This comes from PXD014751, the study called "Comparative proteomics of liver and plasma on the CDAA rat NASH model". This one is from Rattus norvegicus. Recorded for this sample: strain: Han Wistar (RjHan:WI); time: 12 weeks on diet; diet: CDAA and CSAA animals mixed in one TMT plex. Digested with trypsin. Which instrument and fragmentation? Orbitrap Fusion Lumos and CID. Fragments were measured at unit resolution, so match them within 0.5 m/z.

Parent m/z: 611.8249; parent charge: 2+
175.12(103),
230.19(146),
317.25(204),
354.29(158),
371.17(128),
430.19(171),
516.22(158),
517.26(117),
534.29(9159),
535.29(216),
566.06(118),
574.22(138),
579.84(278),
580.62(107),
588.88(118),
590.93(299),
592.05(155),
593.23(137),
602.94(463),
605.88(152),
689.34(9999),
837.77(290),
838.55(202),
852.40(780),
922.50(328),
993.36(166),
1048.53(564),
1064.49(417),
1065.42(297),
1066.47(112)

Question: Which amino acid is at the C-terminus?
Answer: Arginine, written R.

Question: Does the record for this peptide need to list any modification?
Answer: Yes, modified as follows: a TMT 6/10/11-plex tag on the N-terminus and carbamidomethylation on C2.

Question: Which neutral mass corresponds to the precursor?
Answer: 1221.635 Da, the result of (m/z minus 1.00728) times 2.

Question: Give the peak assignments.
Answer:
* 175.12 = y1
* 534.29 = y4
* 922.50 = y7
* 689.34 = b4
* 852.40 = b5
* 1048.53 = b7
* 602.94 = precursor-H2O++
* 535.29 = y4 M+1

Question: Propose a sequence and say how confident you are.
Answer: (+229.16)-AC(+57.02)LDYPVR
Certainty: very high

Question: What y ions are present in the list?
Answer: y1, y4 and y7.

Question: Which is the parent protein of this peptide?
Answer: Pituitary tumor-transforming gene 1 protein-interacting protein (Pttg1ip, Q6P767), residues 62 to 69.

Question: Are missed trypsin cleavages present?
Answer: No missed sites.

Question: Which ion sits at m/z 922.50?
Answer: Ion y7 is the peak at m/z 922.50: the last 7 residues (CLDYPVR), charge 1+.